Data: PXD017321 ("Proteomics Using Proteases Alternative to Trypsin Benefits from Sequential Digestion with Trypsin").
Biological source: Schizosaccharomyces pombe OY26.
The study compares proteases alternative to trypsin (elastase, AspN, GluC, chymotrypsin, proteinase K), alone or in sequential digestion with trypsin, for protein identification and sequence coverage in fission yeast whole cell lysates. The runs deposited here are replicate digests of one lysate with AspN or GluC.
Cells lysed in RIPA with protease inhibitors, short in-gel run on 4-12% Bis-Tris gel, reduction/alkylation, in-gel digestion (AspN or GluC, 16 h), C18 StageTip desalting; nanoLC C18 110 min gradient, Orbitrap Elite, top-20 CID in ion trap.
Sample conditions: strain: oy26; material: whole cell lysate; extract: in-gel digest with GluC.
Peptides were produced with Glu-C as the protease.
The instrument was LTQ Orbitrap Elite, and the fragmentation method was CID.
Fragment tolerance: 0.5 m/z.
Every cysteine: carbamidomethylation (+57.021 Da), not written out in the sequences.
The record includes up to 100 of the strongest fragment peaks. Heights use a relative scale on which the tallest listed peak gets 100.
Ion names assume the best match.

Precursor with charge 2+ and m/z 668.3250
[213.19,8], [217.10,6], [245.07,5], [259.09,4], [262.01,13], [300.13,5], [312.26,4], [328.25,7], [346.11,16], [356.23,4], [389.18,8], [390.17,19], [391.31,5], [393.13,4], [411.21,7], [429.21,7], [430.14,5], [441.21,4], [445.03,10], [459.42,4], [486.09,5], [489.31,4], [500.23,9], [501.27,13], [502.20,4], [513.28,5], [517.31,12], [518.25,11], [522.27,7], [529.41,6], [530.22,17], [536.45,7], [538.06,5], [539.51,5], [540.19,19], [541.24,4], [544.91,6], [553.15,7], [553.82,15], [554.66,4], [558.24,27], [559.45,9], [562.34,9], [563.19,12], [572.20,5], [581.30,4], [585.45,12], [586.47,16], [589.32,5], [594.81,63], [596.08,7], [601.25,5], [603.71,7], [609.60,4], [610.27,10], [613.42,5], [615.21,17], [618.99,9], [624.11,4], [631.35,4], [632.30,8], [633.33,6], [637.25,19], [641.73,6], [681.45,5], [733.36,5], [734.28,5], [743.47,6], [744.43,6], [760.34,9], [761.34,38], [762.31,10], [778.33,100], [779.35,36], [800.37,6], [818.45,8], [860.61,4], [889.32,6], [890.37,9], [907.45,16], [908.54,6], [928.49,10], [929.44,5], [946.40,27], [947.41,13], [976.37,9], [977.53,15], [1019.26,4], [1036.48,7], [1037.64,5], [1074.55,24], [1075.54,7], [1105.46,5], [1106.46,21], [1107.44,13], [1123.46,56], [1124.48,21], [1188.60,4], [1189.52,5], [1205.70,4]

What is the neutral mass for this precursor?
A neutral mass of 1334.635 Da follows from (m/z − 1.00728) × 2.

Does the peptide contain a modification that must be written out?
No modifications to list.

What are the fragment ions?
y2: 262.01
y3: 390.17
y4: 518.25
y6: 778.33
y7: 907.45
y8: 1036.48
y9: 1123.46
y9++: 562.34
y10++: 618.99
b2: 213.19
b3: 300.13
b4: 429.21
b5: 558.24
b7: 818.45
b8: 946.40
b9: 1074.55
b10: 1188.60
b10++: 594.81
y2-NH3: 245.07
y4-H2O: 500.23
y4-NH3: 501.27
y6-H2O: 760.34
y6-NH3: 761.34
y7-H2O: 889.32
y7-NH3: 890.37
y9-H2O: 1105.46
y9-NH3: 1106.46
b4-H2O: 411.21
b5-H2O: 540.19
b6-H2O: 637.25
b7-H2O: 800.37
b8-H2O: 928.49
a5: 530.22
y3 iso1: 391.31
y4-NH3 iso1: 502.20
b5-H2O iso1: 541.24
y6-NH3 iso1: 762.31
y6 iso1: 779.35
y7 iso1: 908.54
b8 iso1: 947.41
y8 iso1: 1037.64
b9 iso1: 1075.54
y9-NH3 iso1: 1107.44
y9 iso1: 1124.48

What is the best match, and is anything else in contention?
1. VLSEEPYQKNE - firm, 99%

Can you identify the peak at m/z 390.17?
At m/z 390.17 the ion is y3, which denotes the last 3 residues (KNE), charge 1+.

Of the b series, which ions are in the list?
b2, b3, b4, b5, b7, b8, b9 and b10.